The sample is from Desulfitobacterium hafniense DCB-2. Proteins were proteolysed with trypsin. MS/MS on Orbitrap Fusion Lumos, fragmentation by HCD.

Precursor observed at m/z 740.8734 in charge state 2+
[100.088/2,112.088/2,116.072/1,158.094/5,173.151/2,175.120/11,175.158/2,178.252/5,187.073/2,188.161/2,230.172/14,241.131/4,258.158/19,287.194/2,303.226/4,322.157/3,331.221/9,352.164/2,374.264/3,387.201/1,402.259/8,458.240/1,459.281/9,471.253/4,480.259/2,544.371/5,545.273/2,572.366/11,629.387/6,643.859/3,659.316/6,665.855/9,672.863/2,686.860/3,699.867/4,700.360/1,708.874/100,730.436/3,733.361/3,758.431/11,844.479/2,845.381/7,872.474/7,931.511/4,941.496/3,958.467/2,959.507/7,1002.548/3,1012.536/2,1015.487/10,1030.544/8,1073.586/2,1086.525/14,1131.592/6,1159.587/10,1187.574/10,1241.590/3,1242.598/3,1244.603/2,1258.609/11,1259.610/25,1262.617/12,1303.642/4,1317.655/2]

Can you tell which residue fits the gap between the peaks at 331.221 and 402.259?
The two peaks differ by 71.038; this matches alanine (A), residue mass 71.037.

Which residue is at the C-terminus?
Arginine, R.

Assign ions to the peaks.
175.120 = y1 +R, 322.157 = y2 +M[Oxidation], 331.221 = b1 +[TMT6plex]-T, 402.259 = b2 +A, 459.281 = b3 +G, 572.366 = b4 +L, 629.387 = b5 +G, 758.431 = b6 +E, 872.474 = b7 +N, 959.507 = b8 +S, 1030.544 = b9 +A, 1159.587 = b10 +E, 158.094 = y1-17, 258.158 = y2-64, 387.201 = y3-64, 458.240 = y4-64, 545.273 = y5-64, 659.316 = y6-64, 845.381 = y8-64, 958.467 = y9-64, 1015.487 = y10-64, 1086.525 = y11-64, 941.496 = b8-18, 1012.536 = b9-18, 303.226 = a1, 374.264 = a2, 544.371 = a4, 730.436 = a6, 844.479 = a7, 931.511 = a8, 1002.548 = a9, 1131.592 = a10, 708.874 = parent-64^2, 112.088 = imm(R-17), 230.172 = tag ion

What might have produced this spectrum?
[TMT6plex]-TAGLGENSAEM[Oxidation]R
Estimated confidence: 99%
Close rivals: nothing close

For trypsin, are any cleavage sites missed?
Missed sites: 0.

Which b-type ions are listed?
b1, b2, b3, b4, b5, b6, b7, b8, b9 and b10.

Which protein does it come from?
Acetate kinase (ackA, B8FRT2), residues 329 to 340.